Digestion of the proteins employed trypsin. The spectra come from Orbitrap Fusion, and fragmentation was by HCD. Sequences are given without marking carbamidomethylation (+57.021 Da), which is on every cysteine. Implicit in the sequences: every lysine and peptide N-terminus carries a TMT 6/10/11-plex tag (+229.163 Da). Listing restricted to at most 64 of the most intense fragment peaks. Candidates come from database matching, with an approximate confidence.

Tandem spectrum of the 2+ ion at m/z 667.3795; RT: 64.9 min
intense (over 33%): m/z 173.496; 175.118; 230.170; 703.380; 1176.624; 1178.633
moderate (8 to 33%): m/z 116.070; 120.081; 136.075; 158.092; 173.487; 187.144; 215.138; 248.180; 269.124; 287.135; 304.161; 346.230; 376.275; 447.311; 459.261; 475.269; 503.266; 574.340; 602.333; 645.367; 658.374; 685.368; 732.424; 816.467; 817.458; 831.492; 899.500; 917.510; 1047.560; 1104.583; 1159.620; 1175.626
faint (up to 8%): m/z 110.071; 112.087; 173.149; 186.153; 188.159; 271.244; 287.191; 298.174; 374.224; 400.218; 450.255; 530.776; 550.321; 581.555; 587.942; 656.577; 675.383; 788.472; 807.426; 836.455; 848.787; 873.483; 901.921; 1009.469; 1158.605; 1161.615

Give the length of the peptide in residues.
Residue count: 10.

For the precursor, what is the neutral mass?
1332.744 Da, calculated as (m/z − 1.00728) × 2.

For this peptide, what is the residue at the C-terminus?
Arginine, symbol R.

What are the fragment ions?
175.118 -> y1 +R, 304.161 -> y2 +E, 732.424 -> y6, 831.492 -> y7 +V, 1047.560 -> y9 +SE, 287.191 -> b1 +G, 374.224 -> b2 +S, 503.266 -> b3 +E, 602.333 -> b4 +V, 703.380 -> b5 +T, 816.467 -> b6 +I, 917.510 -> b7 +T, 158.092 -> y1-17, 287.135 -> y2-17, 400.218 -> y3-17, 685.368 -> b5-18, 899.500 -> b7-18, 346.230 -> a2, 475.269 -> a3, 574.340 -> a4, 675.383 -> a5, 788.472 -> a6, 658.374 -> parent-18^2, 187.144 -> internal TI-28, 215.138 -> internal TI, 112.087 -> imm(R-17), 230.170 -> cleaved tag

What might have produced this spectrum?
GSEVTITIER [secure]

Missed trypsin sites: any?
It has none.

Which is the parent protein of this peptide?
Ig-like domain-containing protein (A0A8D1J0N1), residues 279 to 288 (not unique: other genes encoding it, 1).

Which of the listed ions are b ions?
b1, b2, b3, b4, b5, b6 and b7.

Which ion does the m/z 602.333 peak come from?
The peak at m/z 602.333 comes from b4, that is, the first 4 residues (GSEV), charge 1+.